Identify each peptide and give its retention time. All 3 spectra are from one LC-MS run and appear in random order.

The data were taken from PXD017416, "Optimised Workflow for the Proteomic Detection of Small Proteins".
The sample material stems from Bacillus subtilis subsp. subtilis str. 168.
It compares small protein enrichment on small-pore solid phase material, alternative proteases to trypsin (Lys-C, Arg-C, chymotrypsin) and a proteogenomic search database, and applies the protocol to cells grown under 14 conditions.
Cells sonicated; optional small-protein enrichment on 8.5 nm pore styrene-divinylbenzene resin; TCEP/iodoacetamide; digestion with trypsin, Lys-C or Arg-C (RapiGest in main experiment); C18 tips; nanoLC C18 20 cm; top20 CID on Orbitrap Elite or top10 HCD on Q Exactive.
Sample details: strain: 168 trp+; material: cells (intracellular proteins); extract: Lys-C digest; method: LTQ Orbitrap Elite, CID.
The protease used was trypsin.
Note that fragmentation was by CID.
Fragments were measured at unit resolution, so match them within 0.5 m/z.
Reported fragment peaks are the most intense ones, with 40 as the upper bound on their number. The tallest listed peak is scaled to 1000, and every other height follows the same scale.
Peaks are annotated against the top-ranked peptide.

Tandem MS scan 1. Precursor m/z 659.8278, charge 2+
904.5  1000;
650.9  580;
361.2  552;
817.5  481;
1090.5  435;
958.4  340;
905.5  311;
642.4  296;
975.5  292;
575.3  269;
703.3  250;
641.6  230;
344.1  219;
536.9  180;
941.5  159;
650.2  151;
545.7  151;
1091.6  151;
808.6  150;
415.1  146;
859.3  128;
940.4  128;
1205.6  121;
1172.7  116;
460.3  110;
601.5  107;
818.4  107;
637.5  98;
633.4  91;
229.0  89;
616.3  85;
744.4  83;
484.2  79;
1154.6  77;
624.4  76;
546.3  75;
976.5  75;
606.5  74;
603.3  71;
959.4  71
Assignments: {"361.2": "y3+ +TIK", "460.3": "y4+ +V", "575.3": "y5+ +D", "703.3": "y6+ +Q", "817.5": "y7+ +N", "904.5": "y8+ +S", "975.5": "y9+ +A", "1090.5": "y10+ +D", "545.7": "y10++", "1205.6": "y11+ +D", "603.3": "y11++", "229.0": "b2+ +ID", "344.1": "b3+ +D", "415.1": "b4+ +A", "616.3": "b6+ +SN", "744.4": "b7+ +Q", "859.3": "b8+ +D", "958.4": "b9+ +V", "536.9": "y10-H2O++", "484.2": "b5-H2O+", "940.4": "b9-H2O+", "1154.6": "b11-H2O+", "650.9": "precursor-H2O++", "818.4": "y7+ isotope", "905.5": "y8+ isotope", "959.4": "b9+ isotope", "976.5": "y9+ isotope", "1091.6": "y10+ isotope"}
Putative IDs:
- IDDASNQDVTIK 0.99
Eluted at 21.3 min

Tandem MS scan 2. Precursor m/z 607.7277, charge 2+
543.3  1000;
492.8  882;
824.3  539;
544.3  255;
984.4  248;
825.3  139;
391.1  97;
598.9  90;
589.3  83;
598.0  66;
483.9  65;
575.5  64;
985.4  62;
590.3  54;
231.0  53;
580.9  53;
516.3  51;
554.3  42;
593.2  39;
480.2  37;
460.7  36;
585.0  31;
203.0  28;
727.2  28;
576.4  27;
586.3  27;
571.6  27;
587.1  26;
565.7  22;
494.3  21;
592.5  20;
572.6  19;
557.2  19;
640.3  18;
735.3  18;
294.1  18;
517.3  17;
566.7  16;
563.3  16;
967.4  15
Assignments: {"480.2": "y4+", "727.2": "y6+ +SC(+57.02)", "824.3": "y7+ +P", "984.4": "y8+ +C(+57.02)", "492.8": "y8++", "231.0": "b2+ +TE", "391.1": "b3+ +C(+57.02)", "735.3": "b6+ +PSC(+57.02)", "557.2": "b5-H2O+", "203.0": "a2+", "598.9": "precursor-H2O++", "825.3": "y7+ isotope", "985.4": "y8+ isotope"}
Putative IDs:
- TEC(+57.02)PSC(+57.02)GEM(+15.99)K 0.99
Eluted at 9.2 min

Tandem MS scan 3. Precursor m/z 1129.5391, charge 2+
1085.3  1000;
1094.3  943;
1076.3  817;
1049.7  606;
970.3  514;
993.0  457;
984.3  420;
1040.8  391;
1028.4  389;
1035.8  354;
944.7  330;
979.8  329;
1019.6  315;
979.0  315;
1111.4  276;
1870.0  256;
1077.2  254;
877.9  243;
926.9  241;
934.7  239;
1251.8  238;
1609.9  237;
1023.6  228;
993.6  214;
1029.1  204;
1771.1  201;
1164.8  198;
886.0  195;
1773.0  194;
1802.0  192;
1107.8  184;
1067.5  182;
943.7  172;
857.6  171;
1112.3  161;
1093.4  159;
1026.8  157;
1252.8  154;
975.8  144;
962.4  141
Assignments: {"857.6": "y8+", "944.7": "y9+ +S", "1107.8": "y10+ +Y", "1164.8": "y11+ +G", "1251.8": "y12+ +S", "1609.9": "y15+ +DNE", "1773.0": "y16+ +Y", "1023.6": "y18++ +SW", "1771.1": "b15+", "1870.0": "b16+ +V", "1049.7": "b18++ +DL", "1085.3": "b19++ +A", "1252.8": "y12+ isotope"}
Putative IDs:
- VISWYDNESGYSNRVVDLAA 0.99
Eluted at 46.9 min